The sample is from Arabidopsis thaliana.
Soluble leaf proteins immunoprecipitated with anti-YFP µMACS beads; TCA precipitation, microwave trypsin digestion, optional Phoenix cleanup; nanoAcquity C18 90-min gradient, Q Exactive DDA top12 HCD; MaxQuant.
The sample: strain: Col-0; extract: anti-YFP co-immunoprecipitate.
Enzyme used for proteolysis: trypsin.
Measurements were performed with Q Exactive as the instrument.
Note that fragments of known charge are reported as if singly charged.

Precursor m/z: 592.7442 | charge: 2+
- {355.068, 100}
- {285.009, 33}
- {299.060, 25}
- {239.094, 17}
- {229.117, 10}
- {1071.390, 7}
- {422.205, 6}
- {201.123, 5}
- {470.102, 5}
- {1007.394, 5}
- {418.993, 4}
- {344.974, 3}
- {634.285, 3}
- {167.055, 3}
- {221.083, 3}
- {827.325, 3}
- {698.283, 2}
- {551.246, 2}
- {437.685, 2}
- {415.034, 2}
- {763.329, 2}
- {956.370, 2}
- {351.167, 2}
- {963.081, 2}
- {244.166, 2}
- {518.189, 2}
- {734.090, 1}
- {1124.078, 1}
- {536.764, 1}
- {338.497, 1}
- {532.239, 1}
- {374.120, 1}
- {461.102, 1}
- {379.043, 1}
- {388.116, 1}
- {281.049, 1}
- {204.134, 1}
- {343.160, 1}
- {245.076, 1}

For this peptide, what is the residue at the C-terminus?
Lysine [K].

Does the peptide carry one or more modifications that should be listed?
Yes. Modification entry: oxidation on M5 and oxidation on M8.

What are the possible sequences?
LDEEM(+15.99)EAM(+15.99)GK (0.99)

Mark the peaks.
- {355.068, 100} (unassigned)
- {285.009, 33} (unassigned)
- {299.060, 25} (unassigned)
- {239.094, 17} (unassigned)
- {229.117, 10} (b2)
- {1071.390, 7} (y9)
- {422.205, 6} (y4)
- {201.123, 5} (a2)
- {470.102, 5} (unassigned)
- {1007.394, 5} (y9-CH4SO)
- {418.993, 4} (unassigned)
- {344.974, 3} (unassigned)
- {634.285, 3} (y6-CH4SO)
- {167.055, 3} (unassigned)
- {221.083, 3} (unassigned)
- {827.325, 3} (y7)
- {698.283, 2} (y6)
- {551.246, 2} (y5)
- {437.685, 2} (unassigned)
- {415.034, 2} (unassigned)
- {763.329, 2} (y7-CH4SO)
- {956.370, 2} (y8)
- {351.167, 2} (y3)
- {963.081, 2} (unassigned)
- {244.166, 2} (unassigned)
- {518.189, 2} (unassigned)
- {734.090, 1} (unassigned)
- {1124.078, 1} (unassigned)
- {536.764, 1} (unassigned)
- {338.497, 1} (unassigned)
- {532.239, 1} (unassigned)
- {374.120, 1} (unassigned)
- {461.102, 1} (unassigned)
- {379.043, 1} (unassigned)
- {388.116, 1} (unassigned)
- {281.049, 1} (unassigned)
- {204.134, 1} (y2)
- {343.160, 1} (unassigned)
- {245.076, 1} (unassigned)